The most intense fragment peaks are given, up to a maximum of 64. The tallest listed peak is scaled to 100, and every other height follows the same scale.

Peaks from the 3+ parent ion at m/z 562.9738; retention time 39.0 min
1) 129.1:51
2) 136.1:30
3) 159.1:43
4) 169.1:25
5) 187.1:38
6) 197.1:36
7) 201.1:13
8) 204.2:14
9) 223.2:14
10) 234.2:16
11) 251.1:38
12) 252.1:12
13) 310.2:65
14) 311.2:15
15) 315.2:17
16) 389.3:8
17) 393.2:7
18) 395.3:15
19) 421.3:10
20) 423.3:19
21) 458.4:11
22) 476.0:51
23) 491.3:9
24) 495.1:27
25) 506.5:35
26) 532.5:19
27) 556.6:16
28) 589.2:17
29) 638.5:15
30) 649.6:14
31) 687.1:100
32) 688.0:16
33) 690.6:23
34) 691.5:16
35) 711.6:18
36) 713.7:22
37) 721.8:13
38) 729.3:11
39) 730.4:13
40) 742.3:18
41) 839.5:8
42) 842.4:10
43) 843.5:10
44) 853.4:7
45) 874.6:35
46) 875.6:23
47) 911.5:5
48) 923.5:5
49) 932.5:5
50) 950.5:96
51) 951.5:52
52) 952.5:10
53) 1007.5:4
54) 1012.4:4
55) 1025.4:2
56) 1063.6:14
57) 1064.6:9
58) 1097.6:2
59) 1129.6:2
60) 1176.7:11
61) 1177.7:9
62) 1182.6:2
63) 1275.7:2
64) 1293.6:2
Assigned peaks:
| m/z | ion |
|---|---|
| 234.2 | y2+ |
| 690.6 | y7+ |
| 853.4 | y8+ |
| 950.5 | y9+ |
| 476.0 | y9++ |
| 1063.6 | y10+ |
| 532.5 | y10++ |
| 1176.7 | y11+ |
| 589.2 | y11++ |
| 393.2 | y11+++ |
| 1275.7 | y12+ |
| 638.5 | y12++ |
| 687.1 | y13++ |
| 458.4 | y13+++ |
| 187.1 | b2+ |
| 315.2 | b3+ |
| 129.1 | y1-H2O+ |
| 932.5 | y9-H2O+ |
| 169.1 | b2-H2O+ |
| 395.3 | b4-NH3+ |
| 159.1 | a2+ |
| 136.1 | imm(Y) |
| 951.5 | y9+ M+1 |
| 1064.6 | y10+ M+1 |
| 1177.7 | y11+ M+1 |
Ranking:
* DAQPVLLPYKPSGSSK [99%]
Modified residues: none
Elemental formula: C76H123N19O24
Theoretical neutral mass: 1685.8988 Da
Intensity explained: 53%
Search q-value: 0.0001
Protein: Centrosome-associated protein ALMS1 (Alms1, Q8K4E0)
Residues: 2389-2404
Observed mass: 1685.900 Da

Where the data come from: The biological source of the sample is Mus musculus. Experimental condition: strain: TX1072 female embryonic stem cell line or derived clone; material: embryonic stem cell nuclear extract; extract: anti-FLAG immunoprecipitation, on-bead digest. Cleavage enzyme: trypsin. Acquired on Orbitrap Fusion with HCD. Fragment m/z values are accurate only to about 0.5.